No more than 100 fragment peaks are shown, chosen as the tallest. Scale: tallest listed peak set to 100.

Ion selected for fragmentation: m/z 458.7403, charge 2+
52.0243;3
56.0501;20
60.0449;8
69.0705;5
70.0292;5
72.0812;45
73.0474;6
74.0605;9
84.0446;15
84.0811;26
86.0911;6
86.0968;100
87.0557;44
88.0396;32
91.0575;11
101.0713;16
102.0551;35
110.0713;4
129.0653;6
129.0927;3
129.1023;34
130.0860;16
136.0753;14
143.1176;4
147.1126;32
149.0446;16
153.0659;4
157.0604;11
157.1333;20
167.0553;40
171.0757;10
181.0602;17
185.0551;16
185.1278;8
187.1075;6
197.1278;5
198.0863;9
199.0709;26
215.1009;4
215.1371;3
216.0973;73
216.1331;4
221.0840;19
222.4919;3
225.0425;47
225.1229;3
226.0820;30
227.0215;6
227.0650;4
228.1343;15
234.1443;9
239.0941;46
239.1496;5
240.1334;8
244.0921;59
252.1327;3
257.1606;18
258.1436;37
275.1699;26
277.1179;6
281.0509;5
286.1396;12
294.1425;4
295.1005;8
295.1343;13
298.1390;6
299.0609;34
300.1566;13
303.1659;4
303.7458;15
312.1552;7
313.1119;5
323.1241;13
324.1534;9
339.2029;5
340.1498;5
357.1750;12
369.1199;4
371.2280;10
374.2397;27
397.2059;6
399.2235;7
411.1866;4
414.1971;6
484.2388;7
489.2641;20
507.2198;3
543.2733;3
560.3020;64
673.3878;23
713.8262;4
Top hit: NEIADVQK (99%)
Formula: C38H65N11O15
Matched intensity: 61%
Cleavages seen: 6 of 7
Source protein: ATP-binding subunit ClpA (ClpA) (FTRO_0080070, A0A3F3H4L1)
Protein positions: 369-376
Precursor neutral mass: 915.466 Da
Residues whose order the peaks leave open: N1-E2
Annotation:
| m/z | ion |
|---|---|
| 86.0968 | Imm-L/I |
| 216.0973 | a2+ |
| 560.3020 | y5+ |
| 244.0921 | b2+ |
| 72.0812 | Imm-V |
| 87.0557 | a1+ |
| 258.1436 | y2-NH3+ |
| 102.0551 | Imm-E |
| 129.1023 | y1-H2O+ |
| 88.0396 | Imm-D |
| 147.1126 | y1+ |
| 226.0820 | b2-H2O+ |
| 374.2397 | y3+ |
| 84.0811 | Imm-K-NH3 |
| 275.1699 | y2+ |
| 673.3878 | y6+ |
| 157.1333 | int. IA-CO |
| 489.2641 | y4+ |
| 257.1606 | y2-H2O+ |
| 101.0713 | Imm-Q |
| 130.0860 | y1-NH3+ |
| 228.1343 | int. VQ |
| 84.0446 | Imm-E-H2O |
| 300.1566 | int. IAD |
| 286.1396 | int. ADV |
| 357.1750 | b3+ |
| 185.1278 | int. IA |
| 399.2235 | int. IADV |
| 187.1075 | int. DV-CO |
| 414.1971 | int. ADVQ |
| 340.1498 | b3-NH3+ |
| 227.0650 | b2-NH3+ |
| 215.1009 | int. DV |
| 411.1866 | b4-NH3+ |
| 543.2733 | y5-NH3+ |

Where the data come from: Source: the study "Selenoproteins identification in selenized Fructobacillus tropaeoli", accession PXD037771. In terms of species, the sample is from Fructobacillus tropaeoli. The digest was prepared with trypsin. Note that the data were acquired on Q Exactive HF with HCD fragmentation.